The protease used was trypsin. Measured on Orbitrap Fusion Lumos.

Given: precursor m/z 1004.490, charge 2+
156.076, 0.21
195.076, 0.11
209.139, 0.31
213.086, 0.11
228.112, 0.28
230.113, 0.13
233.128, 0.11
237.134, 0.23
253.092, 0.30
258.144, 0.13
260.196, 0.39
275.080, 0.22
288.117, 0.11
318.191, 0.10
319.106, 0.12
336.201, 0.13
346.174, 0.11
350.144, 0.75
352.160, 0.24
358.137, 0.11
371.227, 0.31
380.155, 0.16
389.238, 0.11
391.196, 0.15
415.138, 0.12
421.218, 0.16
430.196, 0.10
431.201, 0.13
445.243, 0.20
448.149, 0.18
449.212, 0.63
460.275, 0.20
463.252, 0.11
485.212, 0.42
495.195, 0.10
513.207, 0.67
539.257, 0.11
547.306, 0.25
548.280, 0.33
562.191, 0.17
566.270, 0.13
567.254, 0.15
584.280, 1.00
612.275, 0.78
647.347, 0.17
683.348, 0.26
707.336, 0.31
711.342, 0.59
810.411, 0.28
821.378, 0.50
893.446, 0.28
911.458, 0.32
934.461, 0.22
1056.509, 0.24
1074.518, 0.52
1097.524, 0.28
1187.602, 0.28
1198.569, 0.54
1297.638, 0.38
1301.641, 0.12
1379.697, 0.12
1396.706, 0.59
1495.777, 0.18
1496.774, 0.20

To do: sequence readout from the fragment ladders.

With m/z 1004.490 and charge 2+, the precursor has a neutral mass of 2006.965 Da.

From a start of water plus a proton (19.018), the y ions read from the C-terminal end:
y2 260.196: +241.178 = a gap that fits K + L/I (order open)
y3 389.238: +129.042 = E
y4 460.275: +71.037 = A
y5 547.306: +87.031 = S
y6 707.336: +160.030 = C(+57.02)
y7 821.378: +114.042 = N
y8 934.461: +113.083 = L/I
y9 1097.524: +163.063 = Y
y10 1198.569: +101.045 = T
y11 1297.638: +99.069 = V
y12 1396.706: +99.068 = V
y13 1495.777: +99.071 = V
Whole peptide (MH+) minus the last y ion: 512.20 = an unresolved gap

b series, read from the N-terminus, beginning at a proton (1.007):
b? 513.207: +512.200 = an unresolved gap
b? 612.275: +99.068 = V
b? 711.342: +99.067 = V
b? 810.411: +99.069 = V
b? 911.458: +101.047 = T
b? 1074.518: +163.060 = Y
b? 1187.602: +113.084 = L/I
b? 1301.641: +114.039 = N

Result: {512.200}VVVTYLNC(cam)SAE{241.178}, incomplete where a mass is shown. Read L as L or I.

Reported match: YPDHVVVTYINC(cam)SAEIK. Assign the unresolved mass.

512.200: YPDH, 512.202 by calculation
241.178: IK, 241.179 by calculation
The whole peptide comes to 2006.977 Da, against 2006.965 measured.

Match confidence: 99%
Ion assignments: 209.14 = int(HV-28) | 213.09 = int(PD) | 233.13 = a(2) | 237.13 = int(HV) | 253.09 = int(DH) | 260.20 = y(2) | 275.08 = int(NC(cam)) | 288.12 = int(SAE) | 319.11 = int(C(cam)SA) | 336.20 = int(HVV) | 350.14 = int(PDH) | 352.16 = int(DHV) | 358.14 = b(3)-18 | 371.23 = y(3)-18 | 389.24 = y(3) | 391.20 = int(YIN) | 448.15 = int(C(cam)SAE) | 449.21 = int(PDHV) | 460.28 = y(4) | 463.25 = int(VVTY) | 485.21 = a(4) | 495.20 = b(4)-18 | 513.21 = b(4) | 547.31 = y(5) | 548.28 = int(PDHVV) | 584.28 = a(5) | 612.28 = b(5) | 647.35 = int(PDHVVV) | 683.35 = a(6) | 707.34 = y(6) | 711.34 = b(6) | 810.41 = b(7) | 821.38 = y(7) | 893.45 = b(8)-18 | 911.46 = b(8) | 934.46 = y(8) | 1056.51 = b(9)-18 | 1074.52 = b(9) | 1097.52 = y(9) | 1187.60 = b(10) | 1198.57 = y(10) | 1297.64 = y(11) | 1301.64 = b(11) | 1396.71 = y(12) | 1495.78 = y(13) | 1496.77 = y(13) isotope